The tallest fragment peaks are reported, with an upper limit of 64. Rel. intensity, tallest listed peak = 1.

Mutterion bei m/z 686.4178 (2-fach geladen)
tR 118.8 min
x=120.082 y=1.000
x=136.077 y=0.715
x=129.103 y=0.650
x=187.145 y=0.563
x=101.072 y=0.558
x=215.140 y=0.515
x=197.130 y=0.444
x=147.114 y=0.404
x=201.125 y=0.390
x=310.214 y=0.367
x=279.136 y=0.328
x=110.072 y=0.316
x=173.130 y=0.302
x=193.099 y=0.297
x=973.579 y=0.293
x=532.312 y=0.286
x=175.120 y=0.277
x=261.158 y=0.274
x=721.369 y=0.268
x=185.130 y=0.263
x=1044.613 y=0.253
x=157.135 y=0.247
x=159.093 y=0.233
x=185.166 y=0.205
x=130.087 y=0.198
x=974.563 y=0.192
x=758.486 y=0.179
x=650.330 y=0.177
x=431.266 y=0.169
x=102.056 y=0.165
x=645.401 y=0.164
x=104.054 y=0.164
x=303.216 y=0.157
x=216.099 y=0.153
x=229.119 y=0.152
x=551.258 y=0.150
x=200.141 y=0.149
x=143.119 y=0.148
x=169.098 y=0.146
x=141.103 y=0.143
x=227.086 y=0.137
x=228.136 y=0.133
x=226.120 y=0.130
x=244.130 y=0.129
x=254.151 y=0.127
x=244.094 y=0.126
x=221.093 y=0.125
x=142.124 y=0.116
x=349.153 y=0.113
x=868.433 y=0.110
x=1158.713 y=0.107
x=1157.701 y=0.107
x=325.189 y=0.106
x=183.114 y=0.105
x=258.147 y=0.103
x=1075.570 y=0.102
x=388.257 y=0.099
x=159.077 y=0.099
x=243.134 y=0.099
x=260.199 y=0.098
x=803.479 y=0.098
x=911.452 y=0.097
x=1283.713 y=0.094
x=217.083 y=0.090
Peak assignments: {"147.11": "y1+", "261.16": "y2+", "431.27": "y4+", "532.31": "y5+", "645.40": "y6+", "758.49": "y7+", "973.58": "y9+", "1044.61": "y10+", "1157.70": "y11+", "215.14": "b2+", "129.10": "y1-H2O+", "130.09": "y1-NH3+", "244.13": "y2-NH3+", "197.13": "b2-H2O+", "310.21": "b3-H2O+", "187.15": "a2+", "101.07": "imm Q", "1158.71": "y11+ isotope"}
Candidates: {"ITLASQLLTGLNK": "99%"}
Formula: C61H110N16O19; Calculated mass: 1370.8133 Da; Precursor error: +5.6 ppm; Share of listed intensity explained: 39%; Backbone bonds with an ion: 9 of 12; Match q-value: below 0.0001; Protein match: Metalloendopeptidase (STE23, A0A1D8PQ06); Location: 469-481; Taxon: Candida albicans; Observed mass: 1370.821 Da

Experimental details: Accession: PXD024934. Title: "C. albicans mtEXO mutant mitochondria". The specimen is from Candida albicans. The study examines how loss of the main mitochondrial RNA-degrading complex (mtEXO) changes the mitochondrial proteome of Candida albicans. Proteins from mitochondria isolated from mutant and control strains were compared by LC-MS/MS. Proteolytic enzyme: trypsin. For these measurements the instrument was LTQ Orbitrap Elite and fragmentation was done by HCD.